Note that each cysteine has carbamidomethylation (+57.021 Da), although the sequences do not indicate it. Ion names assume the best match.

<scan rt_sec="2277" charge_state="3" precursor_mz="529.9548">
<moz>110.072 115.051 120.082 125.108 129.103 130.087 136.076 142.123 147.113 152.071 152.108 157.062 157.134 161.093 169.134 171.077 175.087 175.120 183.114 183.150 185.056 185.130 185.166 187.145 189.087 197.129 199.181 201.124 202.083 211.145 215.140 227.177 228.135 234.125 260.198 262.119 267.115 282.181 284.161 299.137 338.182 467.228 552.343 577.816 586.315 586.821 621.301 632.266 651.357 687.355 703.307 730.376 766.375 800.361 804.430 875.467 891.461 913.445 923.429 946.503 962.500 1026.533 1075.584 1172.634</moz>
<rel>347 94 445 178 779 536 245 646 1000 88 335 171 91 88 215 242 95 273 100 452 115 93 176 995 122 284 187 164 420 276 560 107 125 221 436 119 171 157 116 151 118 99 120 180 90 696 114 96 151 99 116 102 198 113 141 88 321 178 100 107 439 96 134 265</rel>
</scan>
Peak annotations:
147.113	y1
260.198	y2
187.145	y3++
804.430	y6
891.461	y7
962.500	y8
1075.584	y9
1172.634	y10
586.821	y10++
687.355	y12++
215.140	b2
129.103	y1-H2O
130.087	y1-NH3
577.816	y10-H2O++
197.129	b2-H2O
284.161	b3-H2O
157.134	int(LA-CO)
161.093	int(TS-CO)
171.077	int(TS-H2O)
183.150	int(PL-CO)
185.130	int(LA)
189.087	int(TS)
199.181	int(IL-CO)
202.083	int(SN)
211.145	int(PL)
227.177	int(IL)
282.181	int(PLA)
299.137	int(SNP)
110.072	H immonium
136.076	Y immonium
Peptide candidates:
* LTSNPLASH[Oxidation]DYILK 0.35
Precursor neutral mass: 1586.843 Da

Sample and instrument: The sample analysed here came from Homo sapiens. For digestion, trypsin was used. The mass spectrometer used was Q Exactive HF-X, with HCD as the fragmentation method.